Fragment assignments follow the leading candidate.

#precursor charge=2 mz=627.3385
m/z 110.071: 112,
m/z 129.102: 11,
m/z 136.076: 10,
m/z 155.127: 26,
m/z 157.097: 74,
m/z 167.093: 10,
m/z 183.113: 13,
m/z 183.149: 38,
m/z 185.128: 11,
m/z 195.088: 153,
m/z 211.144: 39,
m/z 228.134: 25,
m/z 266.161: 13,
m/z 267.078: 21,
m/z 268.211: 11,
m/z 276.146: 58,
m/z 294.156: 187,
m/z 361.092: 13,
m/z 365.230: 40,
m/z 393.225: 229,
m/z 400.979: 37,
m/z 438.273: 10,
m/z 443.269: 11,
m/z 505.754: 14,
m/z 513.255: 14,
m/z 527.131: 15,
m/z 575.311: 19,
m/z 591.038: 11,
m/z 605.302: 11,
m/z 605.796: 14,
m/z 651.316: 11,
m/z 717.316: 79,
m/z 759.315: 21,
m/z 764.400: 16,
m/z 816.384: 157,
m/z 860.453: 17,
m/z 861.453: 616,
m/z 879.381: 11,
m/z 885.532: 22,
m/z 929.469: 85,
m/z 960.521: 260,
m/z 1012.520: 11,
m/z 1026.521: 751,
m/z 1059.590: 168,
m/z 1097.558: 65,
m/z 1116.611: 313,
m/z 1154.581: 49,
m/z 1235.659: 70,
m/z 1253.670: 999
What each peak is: {"110.071": "immonium H", "129.102": "int. GV-CO", "136.076": "immonium Y", "157.097": "int. GV", "167.093": "a2", "183.149": "int. PL-CO", "185.128": "y1", "195.088": "b2", "211.144": "int. PL", "266.161": "a3", "276.146": "b3-H2O", "294.156": "b3", "365.230": "a4", "393.225": "b4", "651.316": "y5", "764.400": "y6", "861.453": "y7", "960.521": "y8", "1059.590": "y9", "1116.611": "y10", "1253.670": "p"}
Interpretation: HGVVPLATYMR[Label:13C(6)15N(4)]
P(correct): 99%
Could also be: -
Monoisotopic mass: 1252.6626 Da
Bond coverage: 7 of 10
Order taken from the database: A7-M10

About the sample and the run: Species: Homo sapiens. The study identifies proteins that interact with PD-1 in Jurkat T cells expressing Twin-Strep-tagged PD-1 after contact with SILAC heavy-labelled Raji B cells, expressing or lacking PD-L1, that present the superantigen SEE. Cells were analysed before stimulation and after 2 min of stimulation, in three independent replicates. Sample conditions: strain: Jurkat T cells with heavy-labelled Raji B cells; material: PD-1-OST affinity-purified complexes from cell lysate; extract: Strep-Tactin affinity purification. The digesting enzyme was trypsin. Spectra were acquired on Orbitrap Fusion Lumos. Fragment peaks have been charge-reduced to 1+ wherever their charge could be determined.